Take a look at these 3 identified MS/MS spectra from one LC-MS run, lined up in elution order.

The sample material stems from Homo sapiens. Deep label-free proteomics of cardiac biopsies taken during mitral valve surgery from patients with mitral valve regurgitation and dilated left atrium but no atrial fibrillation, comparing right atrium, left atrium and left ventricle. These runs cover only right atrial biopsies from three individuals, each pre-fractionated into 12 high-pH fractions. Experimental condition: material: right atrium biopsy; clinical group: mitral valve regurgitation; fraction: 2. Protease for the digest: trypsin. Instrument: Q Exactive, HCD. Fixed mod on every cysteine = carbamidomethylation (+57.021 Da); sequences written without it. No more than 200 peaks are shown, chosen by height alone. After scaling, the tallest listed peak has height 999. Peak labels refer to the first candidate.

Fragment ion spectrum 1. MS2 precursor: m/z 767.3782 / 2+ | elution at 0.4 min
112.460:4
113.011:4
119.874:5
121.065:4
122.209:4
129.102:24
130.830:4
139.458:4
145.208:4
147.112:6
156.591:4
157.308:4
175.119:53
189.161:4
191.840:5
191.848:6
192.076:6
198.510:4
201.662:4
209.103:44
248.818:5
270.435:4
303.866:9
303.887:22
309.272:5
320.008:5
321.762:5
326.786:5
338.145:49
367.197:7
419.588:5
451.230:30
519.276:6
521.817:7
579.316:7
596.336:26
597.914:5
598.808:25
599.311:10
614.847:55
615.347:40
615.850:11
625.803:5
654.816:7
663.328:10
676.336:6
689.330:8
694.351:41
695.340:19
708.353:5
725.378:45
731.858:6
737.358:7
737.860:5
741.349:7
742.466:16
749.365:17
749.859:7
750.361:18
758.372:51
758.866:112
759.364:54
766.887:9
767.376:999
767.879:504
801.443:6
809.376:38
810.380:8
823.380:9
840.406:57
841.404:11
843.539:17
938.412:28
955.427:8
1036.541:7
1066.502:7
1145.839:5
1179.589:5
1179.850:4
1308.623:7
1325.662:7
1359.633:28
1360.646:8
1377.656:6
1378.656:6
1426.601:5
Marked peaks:
* 175.119 = y1
* 596.336 = y4
* 725.378 = y5
* 840.406 = y6
* 955.427 = y7
* 598.808 = y9(2+)
* 1325.662 = y10
* 663.328 = y10(2+)
* 731.858 = y11(2+)
* 209.103 = b2
* 338.145 = b3
* 451.230 = b4
* 579.316 = b5
* 694.351 = b6
* 809.376 = b7
* 938.412 = b8
* 1359.633 = b11
* 708.353 = y5-NH3
* 823.380 = y6-NH3
* 1066.502 = y8-NH3
* 1179.589 = y9-NH3
* 1308.623 = y10-NH3
* 654.816 = y10-NH3(2+)
* 676.336 = b6-H2O
* 758.372 = prec-H2O(2+)
* 758.866 = prec-NH3(2+)
* 767.376 = prec(2+)
* 599.311 = y9(2+) 13C
* 759.364 = prec-NH3(2+) 13C
* 767.879 = prec(2+) 13C
* 810.380 = b7 13C
* 841.404 = y6 13C
* 1360.646 = b11 13C
ID: AHELKDDEHQRR (prob. 0.99)
Mods: none; Formula: C62H100N24O22; Calculated mass: 1532.7444 Da; Precursor error: -1.7 ppm

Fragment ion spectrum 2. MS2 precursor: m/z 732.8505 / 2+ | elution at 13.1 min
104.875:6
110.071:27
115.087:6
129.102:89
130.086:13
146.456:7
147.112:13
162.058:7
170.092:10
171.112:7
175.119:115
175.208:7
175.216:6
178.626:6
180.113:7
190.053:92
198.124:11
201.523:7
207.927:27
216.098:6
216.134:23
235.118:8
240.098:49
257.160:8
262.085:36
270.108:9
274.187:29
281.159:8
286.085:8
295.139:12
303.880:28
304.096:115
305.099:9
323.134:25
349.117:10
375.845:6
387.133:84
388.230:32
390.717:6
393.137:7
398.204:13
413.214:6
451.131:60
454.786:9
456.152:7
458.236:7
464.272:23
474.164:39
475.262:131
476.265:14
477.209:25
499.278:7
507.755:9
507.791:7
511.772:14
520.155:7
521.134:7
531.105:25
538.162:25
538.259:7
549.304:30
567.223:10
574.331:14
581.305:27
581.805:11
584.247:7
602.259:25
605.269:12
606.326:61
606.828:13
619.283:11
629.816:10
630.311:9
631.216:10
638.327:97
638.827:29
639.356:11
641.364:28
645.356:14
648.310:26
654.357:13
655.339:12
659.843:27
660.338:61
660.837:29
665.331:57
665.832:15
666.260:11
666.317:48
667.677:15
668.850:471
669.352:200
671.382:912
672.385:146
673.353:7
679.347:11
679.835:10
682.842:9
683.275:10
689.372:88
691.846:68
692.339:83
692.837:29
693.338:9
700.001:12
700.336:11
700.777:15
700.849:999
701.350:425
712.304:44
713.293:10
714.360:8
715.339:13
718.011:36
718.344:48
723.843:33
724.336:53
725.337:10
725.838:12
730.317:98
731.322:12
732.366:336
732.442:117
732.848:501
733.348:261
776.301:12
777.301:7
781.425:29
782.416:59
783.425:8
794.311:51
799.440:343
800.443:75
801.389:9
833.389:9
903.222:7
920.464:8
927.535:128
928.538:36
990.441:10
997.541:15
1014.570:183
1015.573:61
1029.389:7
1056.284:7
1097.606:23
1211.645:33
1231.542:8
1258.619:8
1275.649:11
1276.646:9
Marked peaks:
* 175.119 = y1
* 274.187 = y2
* 388.230 = y3
* 475.262 = y4
* 574.331 = y5
* 671.382 = y6
* 799.440 = y7
* 927.535 = y8
* 464.272 = y8(2+)
* 1014.570 = y9
* 507.791 = y9(2+)
* 581.305 = y10(2+)
* 1275.649 = y11
* 638.327 = y11(2+)
* 190.053 = b1
* 304.096 = b2
* 451.131 = b3
* 538.162 = b4
* 666.260 = b5
* 794.311 = b6
* 990.441 = b8
* 257.160 = y2-NH3
* 458.236 = y4-NH3
* 654.357 = y6-NH3
* 781.425 = y7-H2O
* 782.416 = y7-NH3
* 997.541 = y9-NH3
* 499.278 = y9-NH3(2+)
* 1097.606 = y10-CH4SO
* 549.304 = y10-CH4SO(2+)
* 1211.645 = y11-CH4SO
* 1258.619 = y11-NH3
* 606.326 = y11-CH4SO(2+)
* 629.816 = y11-NH3(2+)
* 240.098 = b2-CH4SO
* 286.085 = b2-H2O
* 387.133 = b3-CH4SO
* 474.164 = b4-CH4SO
* 520.155 = b4-H2O
* 521.134 = b4-NH3
* 602.259 = b5-CH4SO
* 730.317 = b6-CH4SO
* 776.301 = b6-H2O
* 162.058 = a1
* 700.849 = prec-CH4SO(2+)
* 723.843 = prec-H2O(2+)
* 724.336 = prec-NH3(2+)
* 732.848 = prec(2+)
* 198.124 = internal SK-H2O
* 216.134 = internal SK
* 262.085 = internal NM(+15.99)
* 349.117 = internal NM(+15.99)S
* 398.204 = internal PVSN
* 477.209 = internal NM(+15.99)SK
* 305.099 = b2 13C
* 476.265 = y4 13C
* 581.805 = y10(2+) 13C
* 606.828 = y11-CH4SO(2+) 13C
* 630.311 = y11-NH3(2+) 13C
* 638.827 = y11(2+) 13C
* 672.385 = y6 13C
* 701.350 = prec-CH4SO(2+) 13C
* 731.322 = b6-CH4SO 13C
* 733.348 = prec(2+) 13C
* 777.301 = b6-H2O 13C
* 783.425 = y7-NH3 13C
* 800.443 = y7 13C
* 928.538 = y8 13C
* 1015.573 = y9 13C
* 1276.646 = y11 13C
ID: (+42.01)-M(+15.99)NM(+15.99)SKQPVSNVR (prob. 0.99)
Mods: acetylation on the N-terminus, oxidation on M1 and oxidation on M3; Formula: C58H101N19O21S2; Calculated mass: 1463.6861 Da; Precursor error: +0.2 ppm

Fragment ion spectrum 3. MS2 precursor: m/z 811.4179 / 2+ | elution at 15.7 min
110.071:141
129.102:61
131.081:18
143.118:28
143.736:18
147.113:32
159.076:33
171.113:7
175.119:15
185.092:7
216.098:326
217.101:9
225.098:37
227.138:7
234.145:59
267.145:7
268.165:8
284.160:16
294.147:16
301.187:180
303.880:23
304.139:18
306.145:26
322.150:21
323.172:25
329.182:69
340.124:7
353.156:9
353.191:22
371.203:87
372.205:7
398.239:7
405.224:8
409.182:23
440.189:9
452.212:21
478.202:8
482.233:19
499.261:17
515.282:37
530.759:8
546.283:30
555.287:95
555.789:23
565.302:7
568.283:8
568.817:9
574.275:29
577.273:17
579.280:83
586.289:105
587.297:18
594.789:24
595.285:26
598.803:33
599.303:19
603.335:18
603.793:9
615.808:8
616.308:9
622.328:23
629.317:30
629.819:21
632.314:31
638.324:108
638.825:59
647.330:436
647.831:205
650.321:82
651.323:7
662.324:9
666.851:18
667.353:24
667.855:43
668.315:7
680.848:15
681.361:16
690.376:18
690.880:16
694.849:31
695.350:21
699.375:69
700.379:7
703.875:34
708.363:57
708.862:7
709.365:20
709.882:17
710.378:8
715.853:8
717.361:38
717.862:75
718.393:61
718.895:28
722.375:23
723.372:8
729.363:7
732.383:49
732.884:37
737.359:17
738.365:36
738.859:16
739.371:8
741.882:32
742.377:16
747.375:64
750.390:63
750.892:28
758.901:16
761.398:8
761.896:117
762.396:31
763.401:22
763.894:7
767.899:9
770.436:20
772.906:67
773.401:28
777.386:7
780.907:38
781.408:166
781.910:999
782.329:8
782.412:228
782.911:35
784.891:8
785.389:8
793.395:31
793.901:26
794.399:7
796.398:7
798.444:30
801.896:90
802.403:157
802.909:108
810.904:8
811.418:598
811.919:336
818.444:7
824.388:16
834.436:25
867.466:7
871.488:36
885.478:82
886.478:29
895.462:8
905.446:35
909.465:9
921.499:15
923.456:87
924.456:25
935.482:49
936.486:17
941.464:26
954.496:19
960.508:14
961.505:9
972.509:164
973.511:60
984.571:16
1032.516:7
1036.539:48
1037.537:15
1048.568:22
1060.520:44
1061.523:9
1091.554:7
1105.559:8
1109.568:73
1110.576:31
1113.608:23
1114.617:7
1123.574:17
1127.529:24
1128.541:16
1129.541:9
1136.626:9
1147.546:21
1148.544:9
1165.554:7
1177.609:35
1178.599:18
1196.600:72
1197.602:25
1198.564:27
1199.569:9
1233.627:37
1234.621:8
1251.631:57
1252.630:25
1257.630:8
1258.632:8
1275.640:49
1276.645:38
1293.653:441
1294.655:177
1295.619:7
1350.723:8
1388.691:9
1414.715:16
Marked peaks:
* 147.113 = y1
* 234.145 = y2
* 371.203 = y3
* 499.261 = y4
* 586.289 = y5
* 699.375 = y6
* 798.444 = y7
* 885.478 = y8
* 972.509 = y9
* 1109.568 = y10
* 555.287 = y10(2+)
* 1196.600 = y11
* 598.803 = y11(2+)
* 1293.653 = y12
* 647.330 = y12(2+)
* 703.875 = y13(2+)
* 732.383 = y14(2+)
* 767.899 = y15(2+)
* 159.076 = b2
* 216.098 = b3
* 329.182 = b4
* 650.321 = b7
* 737.359 = b8
* 824.388 = b9
* 923.456 = b10
* 1036.539 = b11
* 1123.574 = b12
* 1251.631 = b13
* 1388.691 = b14
* 694.849 = b14(2+)
* 738.365 = b15(2+)
* 129.102 = y1-H2O
* 353.191 = y3-H2O
* 482.233 = y4-NH3
* 568.283 = y5-H2O
* 681.361 = y6-H2O
* 867.466 = y8-H2O
* 954.496 = y9-H2O
* 1091.554 = y10-H2O
* 546.283 = y10-H2O(2+)
* 1275.640 = y12-H2O
* 638.324 = y12-H2O(2+)
* 758.901 = y15-H2O(2+)
* 632.314 = b7-H2O
* 905.446 = b10-H2O
* 1105.559 = b12-H2O
* 1233.627 = b13-H2O
* 729.363 = b15-H2O(2+)
* 131.081 = a2
* 301.187 = a4
* 622.328 = a7
* 709.365 = a8
* 796.398 = a9
* 895.462 = a10
* 811.418 = prec(2+)
* 143.118 = internal GL-CO
* 171.113 = internal GL
* 185.092 = internal PS
* 225.098 = internal SH
* 268.165 = internal GLP
* 304.139 = internal PSH-H2O
* 322.150 = internal PSH
* 353.156 = internal SQH
* 409.182 = internal PSHS
* 440.189 = internal SQHS
* 595.285 = internal PSHSSV
* 110.071 = imm H
* 217.101 = b3 13C
* 372.205 = y3 13C
* 555.789 = y10(2+) 13C
* 587.297 = y5 13C
* 599.303 = y11(2+) 13C
* 638.825 = y12-H2O(2+) 13C
* 647.831 = y12(2+) 13C
* 651.323 = b7 13C
* 695.350 = b14(2+) 13C
* 700.379 = y6 13C
* 732.884 = y14(2+) 13C
* 811.919 = prec(2+) 13C
* 886.478 = y8 13C
* 924.456 = b10 13C
* 973.511 = y9 13C
* 1037.537 = b11 13C
* 1110.576 = y10 13C
* 1197.602 = y11 13C
* 1234.621 = b13-H2O 13C
* 1252.630 = b13 13C
* 1276.645 = y12-H2O 13C
* 1294.655 = y12 13C
ID: SAGLPSHSSVISQHSK (prob. 0.99)
Mods: none; Formula: C68H112N22O24; Calculated mass: 1620.8220 Da; Precursor error: -0.5 ppm